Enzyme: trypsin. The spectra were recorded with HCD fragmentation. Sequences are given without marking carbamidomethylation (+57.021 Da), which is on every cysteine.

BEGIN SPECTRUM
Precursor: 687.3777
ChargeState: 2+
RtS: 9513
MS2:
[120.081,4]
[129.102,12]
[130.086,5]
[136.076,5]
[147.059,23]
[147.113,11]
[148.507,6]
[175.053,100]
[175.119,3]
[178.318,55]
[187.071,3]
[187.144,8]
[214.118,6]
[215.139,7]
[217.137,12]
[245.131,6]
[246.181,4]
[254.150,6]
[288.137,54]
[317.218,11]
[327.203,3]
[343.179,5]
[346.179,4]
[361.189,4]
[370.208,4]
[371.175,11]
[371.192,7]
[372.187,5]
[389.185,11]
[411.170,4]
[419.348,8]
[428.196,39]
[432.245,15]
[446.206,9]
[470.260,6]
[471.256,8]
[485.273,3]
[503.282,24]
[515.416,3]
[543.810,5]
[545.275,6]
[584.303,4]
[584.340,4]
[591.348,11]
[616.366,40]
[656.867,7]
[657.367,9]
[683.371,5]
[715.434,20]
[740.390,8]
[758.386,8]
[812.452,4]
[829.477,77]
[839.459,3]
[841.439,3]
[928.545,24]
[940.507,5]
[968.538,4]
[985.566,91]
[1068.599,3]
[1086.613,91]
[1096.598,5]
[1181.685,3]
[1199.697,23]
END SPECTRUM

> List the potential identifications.
(+43.01)-MLTGVNVLADAVK (confidence 0.85)

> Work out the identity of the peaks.
129.102,y1-H2O
130.086,y1-NH3
147.059,a1
147.113,y1
175.053,b1
187.071,int(AD)
187.144,int(LT-CO)
214.118,int(VN)
215.139,int(LT)
246.181,y2
288.137,b2
317.218,y3
327.203,int(NVL)
361.189,a3
370.208,int(GVNV)
371.175,b3-H2O
371.192,int(LADA)
372.187,int(TGVN)
389.185,b3
428.196,b4-H2O
432.245,y4
446.206,b4
485.273,y5-H2O
503.282,y5
543.810,y11^2
545.275,b5
591.348,y12-H2O^2
616.366,y6
715.434,y7
758.386,b7
812.452,y8-NH3
829.477,y8
928.545,y9
968.538,y10-NH3
985.566,y10
1068.599,y11-H2O
1086.613,y11
1181.685,y12-H2O
1199.697,y12

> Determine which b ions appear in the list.
b1, b2, b3, b4, b5 and b7.

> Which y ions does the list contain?
y1, y2, y3, y4, y5, y6, y7, y8, y9, y10, y11 and y12.

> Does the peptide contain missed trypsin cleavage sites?
The peptide contains none.